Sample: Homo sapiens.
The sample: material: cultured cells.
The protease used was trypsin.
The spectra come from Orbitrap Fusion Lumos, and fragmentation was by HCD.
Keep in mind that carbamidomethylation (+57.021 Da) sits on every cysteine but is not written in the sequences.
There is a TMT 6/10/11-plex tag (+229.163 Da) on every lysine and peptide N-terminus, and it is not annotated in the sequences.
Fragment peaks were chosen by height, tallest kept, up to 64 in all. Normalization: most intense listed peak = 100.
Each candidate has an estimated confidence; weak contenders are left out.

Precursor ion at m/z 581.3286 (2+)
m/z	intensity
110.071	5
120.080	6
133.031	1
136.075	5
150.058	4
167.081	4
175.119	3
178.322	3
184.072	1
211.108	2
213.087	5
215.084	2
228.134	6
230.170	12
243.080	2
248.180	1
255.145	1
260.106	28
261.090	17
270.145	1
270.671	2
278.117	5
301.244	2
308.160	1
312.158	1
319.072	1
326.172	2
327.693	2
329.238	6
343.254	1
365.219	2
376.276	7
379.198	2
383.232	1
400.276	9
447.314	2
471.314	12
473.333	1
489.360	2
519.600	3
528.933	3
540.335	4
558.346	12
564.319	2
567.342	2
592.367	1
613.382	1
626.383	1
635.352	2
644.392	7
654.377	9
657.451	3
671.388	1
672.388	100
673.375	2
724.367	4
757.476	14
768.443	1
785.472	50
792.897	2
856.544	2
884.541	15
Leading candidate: VAASNIVQM
Match probability: 0.99
Competing matches: n/a
Molecular formula: C47[13C]4H89N12[15N]O15S | Error: +0.0 ppm | Matched intensity: 76% | Bonds covered: 8 of 8 | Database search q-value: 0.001 | Taxon: Homo sapiens | Neutral mass: 1160.643 Da | Specificity: one end was not made by the enzyme
Peak identities: 150.058 [y1]; 228.134 [NI internal]; 230.170 [whole tag]; 260.106 [y2-18]; 261.090 [y2-17]; 278.117 [y2]; 301.244 [a1]; 329.238 [b1]; 400.276 [b2]; 471.314 [b3]; 540.335 [b4-18]; 558.346 [b4]; 644.392 [a5]; 654.377 [b5-18]; 672.388 [b5]; 757.476 [a6]; 768.443 [b6-17]; 785.472 [b6]; 856.544 [a7]; 884.541 [b7]